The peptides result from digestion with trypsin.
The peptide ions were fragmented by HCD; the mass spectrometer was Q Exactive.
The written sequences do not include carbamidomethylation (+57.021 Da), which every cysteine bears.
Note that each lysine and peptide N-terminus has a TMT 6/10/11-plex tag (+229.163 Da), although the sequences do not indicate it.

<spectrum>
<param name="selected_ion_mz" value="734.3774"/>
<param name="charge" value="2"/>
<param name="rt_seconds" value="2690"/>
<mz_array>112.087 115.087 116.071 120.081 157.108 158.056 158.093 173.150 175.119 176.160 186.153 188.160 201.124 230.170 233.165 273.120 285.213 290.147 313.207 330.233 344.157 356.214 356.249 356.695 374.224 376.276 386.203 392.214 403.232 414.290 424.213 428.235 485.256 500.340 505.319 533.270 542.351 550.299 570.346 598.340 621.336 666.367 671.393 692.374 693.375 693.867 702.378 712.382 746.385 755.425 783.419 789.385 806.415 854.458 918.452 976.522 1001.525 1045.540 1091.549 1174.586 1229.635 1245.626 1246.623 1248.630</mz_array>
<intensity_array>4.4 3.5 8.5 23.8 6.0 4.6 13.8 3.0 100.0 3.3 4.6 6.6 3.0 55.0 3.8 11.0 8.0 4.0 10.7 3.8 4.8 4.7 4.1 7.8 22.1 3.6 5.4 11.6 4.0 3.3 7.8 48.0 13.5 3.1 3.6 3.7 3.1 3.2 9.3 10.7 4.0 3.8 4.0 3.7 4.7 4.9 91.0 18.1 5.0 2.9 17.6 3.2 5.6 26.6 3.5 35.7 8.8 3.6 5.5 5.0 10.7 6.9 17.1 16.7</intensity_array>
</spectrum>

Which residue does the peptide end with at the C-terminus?
Arginine, written R.

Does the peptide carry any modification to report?
Yes, it has oxidation on M1.

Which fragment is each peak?
112.09 → imm(R-NH3)
120.08 → imm(F)
157.11 → y(1)-H2O+
158.09 → y(1)-NH3+
175.12 → y(1)+
230.17 → whole tag
273.12 → y(2)-NH3+
290.15 → y(2)+
386.20 → y(3)-NH3+
403.23 → y(3)+
428.24 → b(2)-CH4SO+
485.26 → b(3)-CH4SO+
533.27 → y(4)-NH3+
550.30 → y(4)+
598.34 → b(4)-CH4SO+
621.34 → y(5)+
692.37 → y(6)+
702.38 → precursor-CH4SO++
712.38 → b(5)-CH4SO+
783.42 → b(6)-CH4SO+
789.39 → y(7)-NH3+
806.42 → y(7)+
854.46 → b(7)-CH4SO+
918.45 → b(7)+
976.52 → y(9)+
1001.53 → b(8)-CH4SO+
1091.55 → y(10)+
1229.64 → b(10)-CH4SO+

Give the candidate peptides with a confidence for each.
#1 M(+15.99)DGINAAFLDR, probability 99%

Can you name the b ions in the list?
b7.

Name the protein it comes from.
Endonuclease/exonuclease/phosphatase family domain-containing protein 1 (Eepd1, Q3TGW2), residues 180 to 190.